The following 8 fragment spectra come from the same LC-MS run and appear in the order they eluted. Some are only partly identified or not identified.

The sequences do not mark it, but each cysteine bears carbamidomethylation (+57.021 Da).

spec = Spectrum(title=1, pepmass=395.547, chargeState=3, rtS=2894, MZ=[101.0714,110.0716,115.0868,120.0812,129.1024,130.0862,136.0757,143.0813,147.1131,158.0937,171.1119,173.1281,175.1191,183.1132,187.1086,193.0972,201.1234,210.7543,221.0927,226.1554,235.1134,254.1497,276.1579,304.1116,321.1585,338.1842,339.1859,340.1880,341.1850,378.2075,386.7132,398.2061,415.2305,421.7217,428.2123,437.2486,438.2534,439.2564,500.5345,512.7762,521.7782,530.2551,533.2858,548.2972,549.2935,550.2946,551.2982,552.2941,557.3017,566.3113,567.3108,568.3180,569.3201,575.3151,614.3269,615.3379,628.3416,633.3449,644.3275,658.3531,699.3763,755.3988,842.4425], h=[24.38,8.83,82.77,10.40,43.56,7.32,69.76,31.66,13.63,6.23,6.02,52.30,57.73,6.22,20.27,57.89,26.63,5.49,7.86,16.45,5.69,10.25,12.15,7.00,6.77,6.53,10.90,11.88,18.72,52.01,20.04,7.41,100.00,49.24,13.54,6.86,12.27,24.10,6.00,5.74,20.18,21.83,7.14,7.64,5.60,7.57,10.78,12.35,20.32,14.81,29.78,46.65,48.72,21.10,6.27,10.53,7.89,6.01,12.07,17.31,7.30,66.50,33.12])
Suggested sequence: AASLSPKDPE(+14.02)R, probability 90%
Theoretical neutral mass: 1183.6197 Da
Neutral mass: 1183.619 Da
Residues whose order the peaks leave open: S3-L4, P9-E10
Peak assignments:
mz,ion
115.0868,a2
143.0813,b2
158.0937,y1-NH3
173.1281,int. SL-CO
175.1191,y1
183.1132,int. SL-H2O
201.1234,int. SL
226.1554,int. PK
341.1850,int. PKD
378.2075,y6(2+)
398.2061,y3-NH3
415.2305,y3
421.7217,y7(2+)
428.2123,int. SPKD
512.7762,y9-H2O(2+)
521.7782,y9(2+)
530.2551,y4
548.2972,y10-H2O(2+)
557.3017,y10(2+)
658.3531,y5
755.3988,y6
842.4425,y7

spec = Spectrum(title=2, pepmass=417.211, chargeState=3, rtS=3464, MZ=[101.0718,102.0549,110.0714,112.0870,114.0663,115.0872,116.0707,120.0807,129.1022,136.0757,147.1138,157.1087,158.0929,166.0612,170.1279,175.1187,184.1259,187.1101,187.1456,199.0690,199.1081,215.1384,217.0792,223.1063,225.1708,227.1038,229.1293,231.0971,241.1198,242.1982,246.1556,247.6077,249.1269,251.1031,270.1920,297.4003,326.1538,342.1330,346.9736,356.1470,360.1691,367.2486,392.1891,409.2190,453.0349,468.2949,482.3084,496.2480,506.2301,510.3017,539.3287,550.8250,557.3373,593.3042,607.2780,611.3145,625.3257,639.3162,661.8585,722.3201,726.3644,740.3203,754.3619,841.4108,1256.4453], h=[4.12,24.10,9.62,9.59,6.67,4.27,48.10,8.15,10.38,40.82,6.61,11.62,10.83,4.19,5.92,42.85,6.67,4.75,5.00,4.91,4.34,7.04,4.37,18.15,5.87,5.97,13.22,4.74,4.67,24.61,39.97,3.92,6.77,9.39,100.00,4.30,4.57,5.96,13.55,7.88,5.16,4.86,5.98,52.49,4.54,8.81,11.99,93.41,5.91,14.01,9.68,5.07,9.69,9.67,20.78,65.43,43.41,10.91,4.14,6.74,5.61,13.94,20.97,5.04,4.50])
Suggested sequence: RLPE(+14.02)DESYAR, probability 90%
Theoretical neutral mass: 1248.6099 Da
Neutral mass: 1248.611 Da
Residues whose order the peaks leave open: R1-L2
Peak assignments:
mz,ion
102.0549,E immonium
112.0870,R-NH3 immonium
136.0757,Y immonium
157.1087,y1-H2O
158.0929,y1-NH3
175.1187,y1
184.1259,b3(2+)
223.1063,int. SY-CO
229.1293,y2-NH3
241.1198,int. PE(+14.02)
242.1982,a2
246.1556,y2
251.1031,int. SY
270.1920,b2
356.1470,int. PE(+14.02)D
367.2486,b3
392.1891,y3-NH3
409.2190,y3
482.3084,a4
496.2480,y4
510.3017,b4
607.2780,y5-H2O
625.3257,b5
740.3203,y6
841.4108,b7

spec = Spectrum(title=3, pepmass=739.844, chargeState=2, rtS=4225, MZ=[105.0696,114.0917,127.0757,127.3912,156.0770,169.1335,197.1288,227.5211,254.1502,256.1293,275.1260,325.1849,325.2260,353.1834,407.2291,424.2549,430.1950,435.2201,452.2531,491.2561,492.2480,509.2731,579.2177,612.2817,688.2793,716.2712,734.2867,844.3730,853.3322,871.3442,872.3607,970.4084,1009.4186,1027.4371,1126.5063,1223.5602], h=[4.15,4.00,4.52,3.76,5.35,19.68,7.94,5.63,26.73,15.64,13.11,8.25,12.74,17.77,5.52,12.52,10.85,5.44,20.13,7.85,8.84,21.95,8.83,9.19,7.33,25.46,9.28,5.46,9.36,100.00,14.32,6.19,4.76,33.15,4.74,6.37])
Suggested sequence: (+27.99)-LNPVGVPNDDHHH, probability 90%
Theoretical neutral mass: 1477.6698 Da
Neutral mass: 1477.673 Da
Residues whose order the peaks leave open: L1-N2, P7-D10
Peak assignments:
mz,ion
114.0917,a1
156.0770,y1
169.1335,int. PV-CO
197.1288,int. PV
254.1502,int. PVG
256.1293,b2
275.1260,y2-H2O
325.1849,a3
353.1834,b3
424.2549,a4
430.1950,y3
435.2201,b4-NH3
452.2531,b4
492.2480,b5-NH3
509.2731,b5
579.2177,int. PNDDH
612.2817,y11(2+)
716.2712,int. PNDDHH
853.3322,y7-H2O
871.3442,y7
970.4084,y8
1009.4186,y9-H2O
1027.4371,y9
1126.5063,y10
1223.5602,y11

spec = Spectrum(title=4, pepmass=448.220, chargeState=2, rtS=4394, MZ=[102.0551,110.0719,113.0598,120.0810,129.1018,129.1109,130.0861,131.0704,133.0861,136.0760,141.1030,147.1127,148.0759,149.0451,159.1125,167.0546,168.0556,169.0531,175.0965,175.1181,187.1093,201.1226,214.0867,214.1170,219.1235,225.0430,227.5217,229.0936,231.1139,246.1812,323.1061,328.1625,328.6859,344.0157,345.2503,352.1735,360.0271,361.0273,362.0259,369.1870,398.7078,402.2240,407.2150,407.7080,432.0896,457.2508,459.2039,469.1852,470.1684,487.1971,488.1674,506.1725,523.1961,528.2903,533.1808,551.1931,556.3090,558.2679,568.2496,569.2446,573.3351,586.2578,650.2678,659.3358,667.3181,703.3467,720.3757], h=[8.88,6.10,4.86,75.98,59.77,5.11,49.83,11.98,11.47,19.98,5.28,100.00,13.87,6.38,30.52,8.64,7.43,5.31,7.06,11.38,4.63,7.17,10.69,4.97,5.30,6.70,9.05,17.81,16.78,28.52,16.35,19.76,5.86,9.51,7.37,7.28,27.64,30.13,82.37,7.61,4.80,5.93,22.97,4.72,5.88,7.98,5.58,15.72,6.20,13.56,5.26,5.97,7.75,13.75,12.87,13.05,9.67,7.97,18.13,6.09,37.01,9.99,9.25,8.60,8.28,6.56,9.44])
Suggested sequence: (+27.99)-FM(+15.99)NNVVK, probability 90%
Theoretical neutral mass: 894.4269 Da
Neutral mass: 894.425 Da
Residues whose order the peaks leave open: none
Peak assignments:
mz,ion
120.0810,F immonium
129.1018,y1-H2O
130.0861,y1-NH3
147.1127,y1
148.0759,a1
246.1812,y2
323.1061,b2
328.1625,int. NNV
345.2503,y3
352.1735,y6-NH3(2+)
487.1971,b4-CH4SO
523.1961,a4
533.1808,b4-H2O
551.1931,b4
556.3090,y5-NH3
573.3351,y5
650.2678,b5
703.3467,y6-NH3
720.3757,y6

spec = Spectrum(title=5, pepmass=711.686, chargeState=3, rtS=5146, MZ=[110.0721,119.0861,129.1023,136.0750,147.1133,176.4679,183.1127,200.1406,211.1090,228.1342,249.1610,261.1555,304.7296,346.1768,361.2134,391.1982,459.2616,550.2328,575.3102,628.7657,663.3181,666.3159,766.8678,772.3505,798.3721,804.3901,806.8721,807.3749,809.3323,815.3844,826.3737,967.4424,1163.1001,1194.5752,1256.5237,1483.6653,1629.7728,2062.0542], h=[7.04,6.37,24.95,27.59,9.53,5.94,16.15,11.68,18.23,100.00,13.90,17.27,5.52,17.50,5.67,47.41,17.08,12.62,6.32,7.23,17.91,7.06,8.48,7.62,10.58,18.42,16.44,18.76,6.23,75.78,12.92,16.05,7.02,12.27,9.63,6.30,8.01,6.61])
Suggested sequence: LNYIPSNHNLYNN(+0.98)SNINK, probability 60% or LNYIPSNHNLYN(+0.98)NSNINK, probability 35% or LNYIPSNHNLYNNSN(+0.98)INK, probability 5%
Localization is not certain.
Neutral mass: 2132.036 Da
Peak assignments, assuming the first:
mz,ion
110.0721,H immonium
129.1023,y1-H2O
136.0750,Y immonium
147.1133,y1
200.1406,a2
211.1090,b2-NH3
228.1342,b2
261.1555,y2
391.1982,b3
550.2328,int. PSNHN
575.3102,y5
663.3181,int. PSNHNL
666.3159,y11(2+)
766.8678,y13(2+)
804.3901,y7
806.8721,y14-NH3(2+)
807.3749,y14-NH3(2+) 13C
815.3844,y14(2+)
967.4424,y8
1194.5752,y10
1629.7728,y14

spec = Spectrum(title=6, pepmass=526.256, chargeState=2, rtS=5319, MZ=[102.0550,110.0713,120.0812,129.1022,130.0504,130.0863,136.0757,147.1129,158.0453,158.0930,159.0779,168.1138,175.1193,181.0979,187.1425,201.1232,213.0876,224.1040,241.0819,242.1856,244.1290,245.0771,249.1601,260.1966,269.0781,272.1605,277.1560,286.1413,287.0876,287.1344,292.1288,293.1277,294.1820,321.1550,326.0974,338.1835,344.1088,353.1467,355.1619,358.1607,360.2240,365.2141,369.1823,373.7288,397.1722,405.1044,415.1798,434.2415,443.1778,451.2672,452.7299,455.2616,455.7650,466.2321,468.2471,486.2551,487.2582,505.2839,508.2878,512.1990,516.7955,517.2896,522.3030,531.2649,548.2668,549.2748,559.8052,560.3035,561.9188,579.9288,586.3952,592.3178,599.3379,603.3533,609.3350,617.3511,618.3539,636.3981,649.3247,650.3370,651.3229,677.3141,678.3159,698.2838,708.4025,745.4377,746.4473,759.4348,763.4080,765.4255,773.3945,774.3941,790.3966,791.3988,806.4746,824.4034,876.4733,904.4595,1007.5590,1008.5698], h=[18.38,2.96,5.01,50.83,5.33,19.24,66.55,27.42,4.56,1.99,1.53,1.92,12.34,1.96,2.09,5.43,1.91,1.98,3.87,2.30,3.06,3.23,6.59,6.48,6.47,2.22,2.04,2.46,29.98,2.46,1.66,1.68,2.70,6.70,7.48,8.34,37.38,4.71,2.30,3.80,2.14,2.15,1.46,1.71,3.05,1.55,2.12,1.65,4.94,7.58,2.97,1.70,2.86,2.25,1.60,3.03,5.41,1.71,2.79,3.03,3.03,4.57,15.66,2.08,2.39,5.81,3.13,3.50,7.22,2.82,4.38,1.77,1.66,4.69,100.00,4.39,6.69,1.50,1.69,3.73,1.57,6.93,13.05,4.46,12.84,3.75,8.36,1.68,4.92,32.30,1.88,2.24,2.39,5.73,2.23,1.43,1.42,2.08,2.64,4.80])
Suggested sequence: (+27.99)-EEGVSALYR, probability 90%
Theoretical neutral mass: 1050.4982 Da
Neutral mass: 1050.497 Da
Residues whose order the peaks leave open: none
Peak assignments:
mz,ion
102.0550,E immonium
130.0504,a1
136.0757,Y immonium
158.0453,b1
158.0930,y1-NH3
159.0779,int. SA
175.1193,y1
244.1290,int. GVS
249.1601,int. LY-CO
269.0781,b2-H2O
272.1605,int. SAL
277.1560,int. LY
286.1413,int. EGV
287.0876,b2
321.1550,y2-NH3
326.0974,b3-H2O
338.1835,y2
344.1088,b3
415.1798,a4
434.2415,y3-NH3
443.1778,b4
451.2672,y3
512.1990,b5-H2O
522.3030,y4
609.3350,y5
708.4025,y6
765.4255,y7

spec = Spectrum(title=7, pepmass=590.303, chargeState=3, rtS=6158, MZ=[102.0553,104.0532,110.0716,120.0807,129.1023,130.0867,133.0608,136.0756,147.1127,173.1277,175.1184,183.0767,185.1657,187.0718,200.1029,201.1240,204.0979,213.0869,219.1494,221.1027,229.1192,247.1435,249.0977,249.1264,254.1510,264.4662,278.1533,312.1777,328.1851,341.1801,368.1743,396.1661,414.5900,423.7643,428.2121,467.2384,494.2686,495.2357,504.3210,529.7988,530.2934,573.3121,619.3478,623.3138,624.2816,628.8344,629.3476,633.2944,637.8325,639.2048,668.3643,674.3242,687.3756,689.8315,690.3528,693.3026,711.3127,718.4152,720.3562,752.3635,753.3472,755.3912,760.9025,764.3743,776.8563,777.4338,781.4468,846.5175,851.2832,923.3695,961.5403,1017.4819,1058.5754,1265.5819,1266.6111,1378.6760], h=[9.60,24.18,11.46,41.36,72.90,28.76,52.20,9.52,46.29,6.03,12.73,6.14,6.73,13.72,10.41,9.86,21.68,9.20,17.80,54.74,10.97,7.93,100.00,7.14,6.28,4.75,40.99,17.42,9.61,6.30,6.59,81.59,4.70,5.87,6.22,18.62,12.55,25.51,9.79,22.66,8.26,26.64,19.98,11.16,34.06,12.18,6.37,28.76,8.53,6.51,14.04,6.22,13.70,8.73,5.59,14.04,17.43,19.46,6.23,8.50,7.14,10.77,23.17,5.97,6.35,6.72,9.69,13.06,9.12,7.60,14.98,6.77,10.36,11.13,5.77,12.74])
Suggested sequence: (-18.01)-EHFVESPDKVDLIMK, probability 75%
Neutral mass: 1767.887 Da
Peak assignments:
mz,ion
102.0553,E immonium
104.0532,M immonium
110.0716,H immonium
120.0807,F immonium
129.1023,y1-H2O
130.0867,y1-NH3
147.1127,y1
201.1240,int. VE-CO
213.0869,int. PD
219.1494,int. FV-CO
221.1027,a2
229.1192,int. VE
247.1435,int. FV
249.0977,b2
278.1533,y2
328.1851,int. VDL
341.1801,int. PDK
368.1743,a3
396.1661,b3
423.7643,y7(2+)
428.2121,int. SPDK
467.2384,a4
495.2357,b4
504.3210,y4
529.7988,y9(2+)
573.3121,y10(2+)
619.3478,y5
624.2816,b5
628.8344,y11-H2O(2+)
633.2944,b11(2+)
637.8325,y11(2+)
668.3643,int. PDKVDL
687.3756,y12(2+)
689.8315,b12(2+)
693.3026,b6-H2O
711.3127,b6
718.4152,y6
760.9025,y13(2+)
846.5175,y7
961.5403,y8
1058.5754,y9
1265.5819,b11
1378.6760,b12

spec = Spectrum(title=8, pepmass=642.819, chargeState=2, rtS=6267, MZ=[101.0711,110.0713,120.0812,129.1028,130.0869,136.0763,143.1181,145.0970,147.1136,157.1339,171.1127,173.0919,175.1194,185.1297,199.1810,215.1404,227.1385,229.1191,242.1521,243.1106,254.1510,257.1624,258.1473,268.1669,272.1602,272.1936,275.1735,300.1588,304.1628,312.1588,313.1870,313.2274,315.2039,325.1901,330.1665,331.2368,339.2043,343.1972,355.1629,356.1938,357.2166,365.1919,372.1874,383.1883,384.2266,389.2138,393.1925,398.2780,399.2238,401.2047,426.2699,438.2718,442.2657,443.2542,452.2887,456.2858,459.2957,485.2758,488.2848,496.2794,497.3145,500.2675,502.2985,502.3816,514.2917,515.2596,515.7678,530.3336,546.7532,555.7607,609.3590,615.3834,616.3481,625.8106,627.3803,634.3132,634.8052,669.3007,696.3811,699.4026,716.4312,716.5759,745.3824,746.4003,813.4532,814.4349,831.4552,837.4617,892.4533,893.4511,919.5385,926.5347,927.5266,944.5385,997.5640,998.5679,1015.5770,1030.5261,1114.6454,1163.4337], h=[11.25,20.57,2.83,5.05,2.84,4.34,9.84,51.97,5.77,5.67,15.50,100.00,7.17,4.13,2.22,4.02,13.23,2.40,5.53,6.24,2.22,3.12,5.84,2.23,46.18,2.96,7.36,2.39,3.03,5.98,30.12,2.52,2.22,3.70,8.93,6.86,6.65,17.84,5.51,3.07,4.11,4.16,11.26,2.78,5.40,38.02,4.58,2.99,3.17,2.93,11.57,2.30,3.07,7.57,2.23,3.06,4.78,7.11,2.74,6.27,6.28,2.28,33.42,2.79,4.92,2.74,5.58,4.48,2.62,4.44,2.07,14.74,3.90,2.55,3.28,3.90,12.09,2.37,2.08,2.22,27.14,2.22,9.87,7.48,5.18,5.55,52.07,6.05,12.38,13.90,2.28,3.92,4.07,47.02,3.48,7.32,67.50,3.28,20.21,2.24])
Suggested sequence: (+27.99)-LNHFEQAIER, probability 30%
Neutral mass: 1283.623 Da
Peak assignments:
mz,ion
101.0711,Q immonium
110.0713,H immonium
120.0812,F immonium
175.1194,y1
300.1588,y5-NH3(2+)
304.1628,y2
365.1919,a3
393.1925,b3
488.2848,y4
515.2596,y8(2+)
546.7532,b9-H2O(2+)
555.7607,b9(2+)
616.3481,y5
634.3132,prec-NH3(2+)
669.3007,b5
745.3824,y6
892.4533,y7
893.4511,y7 13C

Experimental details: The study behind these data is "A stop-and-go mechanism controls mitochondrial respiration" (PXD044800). Species: Saccharomyces cerevisiae. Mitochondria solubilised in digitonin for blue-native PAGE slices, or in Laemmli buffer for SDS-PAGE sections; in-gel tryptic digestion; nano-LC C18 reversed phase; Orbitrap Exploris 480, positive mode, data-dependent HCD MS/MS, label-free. The sample: material: mitochondria. Protease: trypsin. Note that the instrument was Orbitrap Exploris 480.